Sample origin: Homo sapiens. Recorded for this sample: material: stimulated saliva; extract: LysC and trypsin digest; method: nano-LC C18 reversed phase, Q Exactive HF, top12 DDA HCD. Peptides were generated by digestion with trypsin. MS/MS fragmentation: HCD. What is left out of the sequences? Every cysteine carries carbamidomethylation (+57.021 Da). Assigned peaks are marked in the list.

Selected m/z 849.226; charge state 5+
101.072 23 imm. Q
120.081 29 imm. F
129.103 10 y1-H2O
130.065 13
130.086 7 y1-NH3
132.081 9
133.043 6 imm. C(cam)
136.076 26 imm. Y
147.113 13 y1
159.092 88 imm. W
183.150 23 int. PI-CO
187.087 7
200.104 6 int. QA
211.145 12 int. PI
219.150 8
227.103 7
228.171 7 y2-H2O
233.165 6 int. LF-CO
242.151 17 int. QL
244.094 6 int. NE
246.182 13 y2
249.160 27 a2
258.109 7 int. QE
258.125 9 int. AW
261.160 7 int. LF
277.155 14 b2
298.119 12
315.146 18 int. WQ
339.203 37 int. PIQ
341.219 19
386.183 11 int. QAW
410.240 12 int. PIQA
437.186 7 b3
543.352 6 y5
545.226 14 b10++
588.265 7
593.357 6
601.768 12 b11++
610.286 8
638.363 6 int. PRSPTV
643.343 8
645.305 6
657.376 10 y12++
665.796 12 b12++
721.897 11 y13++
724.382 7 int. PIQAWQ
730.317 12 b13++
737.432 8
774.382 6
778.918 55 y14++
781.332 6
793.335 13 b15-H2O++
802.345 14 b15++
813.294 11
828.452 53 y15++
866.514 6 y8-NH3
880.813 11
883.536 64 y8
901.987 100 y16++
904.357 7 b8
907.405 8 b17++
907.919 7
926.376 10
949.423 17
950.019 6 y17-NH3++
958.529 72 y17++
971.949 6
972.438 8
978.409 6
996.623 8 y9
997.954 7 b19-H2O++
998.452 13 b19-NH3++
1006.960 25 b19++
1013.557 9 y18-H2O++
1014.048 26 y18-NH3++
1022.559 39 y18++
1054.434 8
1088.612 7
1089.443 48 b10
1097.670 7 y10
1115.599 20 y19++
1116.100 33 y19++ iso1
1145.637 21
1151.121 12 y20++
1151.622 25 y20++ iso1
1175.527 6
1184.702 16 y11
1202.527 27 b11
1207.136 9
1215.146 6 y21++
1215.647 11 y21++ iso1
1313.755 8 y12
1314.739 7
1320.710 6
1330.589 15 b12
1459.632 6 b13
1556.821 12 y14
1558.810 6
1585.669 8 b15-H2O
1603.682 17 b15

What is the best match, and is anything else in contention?
1. YLCGAHSDGQLQEGSPIQAWQLFVNEESTIPRSPTVVK, probability 0.99

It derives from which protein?
Polymeric immunoglobulin receptor (PIGR, P01833), residues 323 to 360.

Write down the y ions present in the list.
y1, y2, y5, y8, y9, y10, y11, y12, y13, y14, y15, y16, y17, y18, y19, y20 and y21.

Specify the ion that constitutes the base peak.
That peak, m/z 901.987, is y16++: the last 16 residues (FVNEESTIPRSPTVVK), charge 2+.